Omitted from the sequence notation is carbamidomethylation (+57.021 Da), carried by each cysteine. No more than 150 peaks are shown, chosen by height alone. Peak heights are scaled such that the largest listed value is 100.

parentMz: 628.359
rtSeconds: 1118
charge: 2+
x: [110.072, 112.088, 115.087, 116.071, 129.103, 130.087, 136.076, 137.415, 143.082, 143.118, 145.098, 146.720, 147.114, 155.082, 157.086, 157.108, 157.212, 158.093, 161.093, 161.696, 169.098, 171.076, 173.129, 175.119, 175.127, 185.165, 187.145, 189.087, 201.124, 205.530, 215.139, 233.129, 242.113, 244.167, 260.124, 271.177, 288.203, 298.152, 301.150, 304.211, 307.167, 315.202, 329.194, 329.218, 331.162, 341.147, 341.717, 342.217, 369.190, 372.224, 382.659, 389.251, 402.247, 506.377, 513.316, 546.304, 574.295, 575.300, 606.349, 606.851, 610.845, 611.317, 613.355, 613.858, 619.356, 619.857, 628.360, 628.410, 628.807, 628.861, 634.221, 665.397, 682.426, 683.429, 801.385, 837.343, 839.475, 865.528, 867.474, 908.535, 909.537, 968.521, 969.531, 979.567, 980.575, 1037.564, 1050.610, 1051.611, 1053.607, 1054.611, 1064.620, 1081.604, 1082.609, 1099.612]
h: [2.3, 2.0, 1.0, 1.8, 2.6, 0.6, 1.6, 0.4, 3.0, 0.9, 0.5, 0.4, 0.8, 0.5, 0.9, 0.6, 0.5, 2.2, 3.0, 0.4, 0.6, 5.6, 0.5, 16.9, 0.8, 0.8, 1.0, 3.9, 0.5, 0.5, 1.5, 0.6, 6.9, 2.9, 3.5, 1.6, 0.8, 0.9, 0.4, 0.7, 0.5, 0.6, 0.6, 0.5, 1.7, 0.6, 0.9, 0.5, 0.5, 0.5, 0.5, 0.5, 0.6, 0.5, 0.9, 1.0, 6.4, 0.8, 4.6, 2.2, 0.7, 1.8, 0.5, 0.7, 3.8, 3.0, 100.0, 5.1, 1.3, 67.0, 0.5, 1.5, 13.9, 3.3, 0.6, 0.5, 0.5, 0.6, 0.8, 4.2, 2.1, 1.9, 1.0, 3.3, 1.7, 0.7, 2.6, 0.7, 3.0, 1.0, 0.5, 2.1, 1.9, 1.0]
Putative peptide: STAASRPPVTLR 99%
Modified residues: none | Formula: C53H94N18O17 | Cleavages seen: 7 of 11 | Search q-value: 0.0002 | Cleavage: one end was not made by the enzyme | Order not shown by the fragments: S1-T2, S5-R6, P7-V9
Assigned peaks:
* 112.088 = imm. R-NH3
* 115.087 = int(AA-CO)
* 143.082 = int(AA)
* 157.108 = y1-H2O
* 158.093 = y1-NH3
* 161.093 = a2
* 171.076 = b2-H2O
* 173.129 = int(VT-CO)
* 175.119 = y1
* 187.145 = int(TL-CO)
* 189.087 = b2
* 201.124 = int(VT)
* 215.139 = int(TL)
* 242.113 = b3-H2O
* 260.124 = b3
* 271.177 = y2-NH3
* 288.203 = y2
* 331.162 = b4
* 341.717 = y6^2
* 342.217 = y6^2 isotope
* 372.224 = y3-NH3
* 389.251 = y3
* 546.304 = a6
* 574.295 = b6
* 575.300 = b6 isotope
* 619.356 = parent-H2O^2
* 619.857 = parent-H2O^2 isotope
* 628.360 = parent^2
* 628.861 = parent^2 isotope
* 665.397 = y6-NH3
* 682.426 = y6
* 683.429 = y6 isotope
* 839.475 = a9
* 867.474 = b9
* 908.535 = y8-NH3
* 909.537 = y8-NH3 isotope
* 968.521 = b10
* 969.531 = b10 isotope
* 979.567 = y9-NH3
* 980.575 = y9-NH3 isotope
* 1050.610 = y10-NH3
* 1051.611 = y10-NH3 isotope
* 1053.607 = a11
* 1054.611 = a11 isotope
* 1081.604 = b11
* 1082.609 = b11 isotope

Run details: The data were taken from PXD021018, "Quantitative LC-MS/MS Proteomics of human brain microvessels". Taxonomy: Homo sapiens. Sample details: material: brain microvessels; extract: tryptic peptides (FASP). Digestion was done with trypsin. Instrument and fragmentation method: Q Exactive HF, HCD.